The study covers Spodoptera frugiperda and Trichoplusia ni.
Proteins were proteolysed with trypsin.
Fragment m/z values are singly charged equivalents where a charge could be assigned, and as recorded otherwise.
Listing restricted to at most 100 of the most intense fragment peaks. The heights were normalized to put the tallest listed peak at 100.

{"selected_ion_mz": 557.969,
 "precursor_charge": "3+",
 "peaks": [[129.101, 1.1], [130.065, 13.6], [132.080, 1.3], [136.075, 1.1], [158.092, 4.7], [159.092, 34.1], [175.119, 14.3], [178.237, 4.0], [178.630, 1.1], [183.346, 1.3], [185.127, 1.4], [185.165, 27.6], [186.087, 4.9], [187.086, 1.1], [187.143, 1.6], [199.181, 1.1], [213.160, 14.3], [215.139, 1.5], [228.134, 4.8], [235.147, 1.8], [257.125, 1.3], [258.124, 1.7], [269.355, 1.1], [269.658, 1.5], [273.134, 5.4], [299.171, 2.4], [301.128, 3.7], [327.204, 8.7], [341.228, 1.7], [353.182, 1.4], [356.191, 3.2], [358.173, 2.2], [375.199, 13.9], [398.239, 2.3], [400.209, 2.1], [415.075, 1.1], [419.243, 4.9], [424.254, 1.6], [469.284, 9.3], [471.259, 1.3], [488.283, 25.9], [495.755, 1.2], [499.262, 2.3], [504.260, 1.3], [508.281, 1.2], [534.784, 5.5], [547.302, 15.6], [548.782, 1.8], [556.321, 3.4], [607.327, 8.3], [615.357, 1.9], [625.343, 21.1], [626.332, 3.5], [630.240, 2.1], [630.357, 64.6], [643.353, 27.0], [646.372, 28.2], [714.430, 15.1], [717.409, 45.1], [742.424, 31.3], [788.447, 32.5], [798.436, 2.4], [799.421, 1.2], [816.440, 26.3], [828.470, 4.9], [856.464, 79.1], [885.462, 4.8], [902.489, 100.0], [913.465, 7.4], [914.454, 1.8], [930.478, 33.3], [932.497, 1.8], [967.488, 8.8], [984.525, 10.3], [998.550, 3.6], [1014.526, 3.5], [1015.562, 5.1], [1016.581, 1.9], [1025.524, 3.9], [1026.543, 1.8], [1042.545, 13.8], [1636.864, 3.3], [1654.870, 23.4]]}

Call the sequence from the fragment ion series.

From precursor m/z 557.969 and charge 3+, the neutral mass comes to 1670.885 Da.

Series: y; read from: C-terminus; start: water plus a proton (19.018):
y1 175.119: +156.101 = R
y3 375.199: +200.080 = a gap that could be A + E
y4 488.283: +113.084 = L/I
y6 630.357: +142.074 = possibly A + A
y7 816.440: +186.083 = W
y8 930.478: +114.038 = N
Difference between MH+ and the last y ion: 741.41 = an unresolved gap

b fragments, read from the N-terminus, starting with one proton (1.007):
b? 341.228: +340.221 = an unresolved gap
b? 469.284: +128.056 = Q
b? 556.321: +87.037 = S
b? 643.353: +87.032 = S
b? 742.424: +99.071 = V
b? 856.464: +114.040 = N
b? 1042.545: +186.081 = W

Together the steps give <gap 340.221>QSSVNW<gap 142.074>L<gap 200.080>R, with each open stretch written as its mass. Read L as L or I.

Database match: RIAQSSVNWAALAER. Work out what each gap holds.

The gap of 340.221 is RIA, calculated 340.222.
The gap of 142.074 is AA, calculated 142.074.
The gap of 200.080 is AE, calculated 200.080.
Whole peptide: calculated 1670.885 Da, measured 1670.885.

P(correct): 0.99
Fragment ions: [(856.464, "b8"), (630.357, "y6"), (159.092, "W immonium"), (930.478, "y8"), (742.424, "b7"), (643.353, "b6"), (816.440, "y7"), (488.283, "y4"), (625.343, "b6-H2O"), (714.430, "a7"), (175.119, "y1"), (375.199, "y3"), (1042.545, "b9"), (469.284, "b4"), (327.204, "internal-AALA"), (273.134, "internal-NW-CO"), (828.470, "a8"), (158.092, "y1-NH3"), (1025.524, "b9-NH3"), (301.128, "internal-NW"), (626.332, "b6-NH3"), (556.321, "b5"), (358.173, "y3-NH3"), (400.209, "y7-NH3²⁺"), (615.357, "a6"), (235.147, "b4²⁺"), (548.782, "b10-NH3²⁺"), (258.124, "internal-WA"), (341.228, "b3"), (269.658, "b5-H2O²⁺"), (185.127, "internal-IA"), (471.259, "y4-NH3")]